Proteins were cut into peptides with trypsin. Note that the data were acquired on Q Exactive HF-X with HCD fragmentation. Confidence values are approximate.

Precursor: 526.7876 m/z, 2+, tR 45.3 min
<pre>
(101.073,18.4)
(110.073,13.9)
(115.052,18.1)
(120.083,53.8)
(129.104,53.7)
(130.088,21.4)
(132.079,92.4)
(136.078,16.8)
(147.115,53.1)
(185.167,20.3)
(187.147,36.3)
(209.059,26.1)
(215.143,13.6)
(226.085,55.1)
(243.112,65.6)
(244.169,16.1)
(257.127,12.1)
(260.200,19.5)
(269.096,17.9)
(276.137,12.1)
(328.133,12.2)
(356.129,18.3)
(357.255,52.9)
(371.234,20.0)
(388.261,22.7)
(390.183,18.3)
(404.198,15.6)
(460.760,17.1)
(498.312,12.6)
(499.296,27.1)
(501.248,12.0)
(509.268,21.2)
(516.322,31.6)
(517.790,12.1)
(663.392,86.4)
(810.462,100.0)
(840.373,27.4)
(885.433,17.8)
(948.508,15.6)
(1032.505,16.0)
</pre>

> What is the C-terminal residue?
Lysine (K).

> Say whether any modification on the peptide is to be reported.
Negative.

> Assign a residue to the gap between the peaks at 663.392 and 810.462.
The gap comes to 147.070. The residue that fits is phenylalanine (F), residue mass 147.068.

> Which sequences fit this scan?
#1 NQFFQQLK 99%

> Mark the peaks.
101.07 is imm Q; 120.08 is imm F; 129.10 is y1-H2O; 130.09 is y1-NH3; 147.12 is y1; 226.09 is b2-NH3; 243.11 is b2; 257.13 is internal QQ; 260.20 is y2; 276.14 is internal QF; 371.23 is y3-NH3; 388.26 is y3; 390.18 is b3; 404.20 is internal FQQ; 498.31 is y4-H2O; 499.30 is y4-NH3; 516.32 is y4; 663.39 is y5; 810.46 is y6

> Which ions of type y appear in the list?
y1, y2, y3, y4, y5 and y6.

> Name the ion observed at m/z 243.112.
Peak m/z 243.112 -> b2: the first 2 residues (NQ), charge 1+.

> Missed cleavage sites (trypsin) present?
Missed cleavages: none.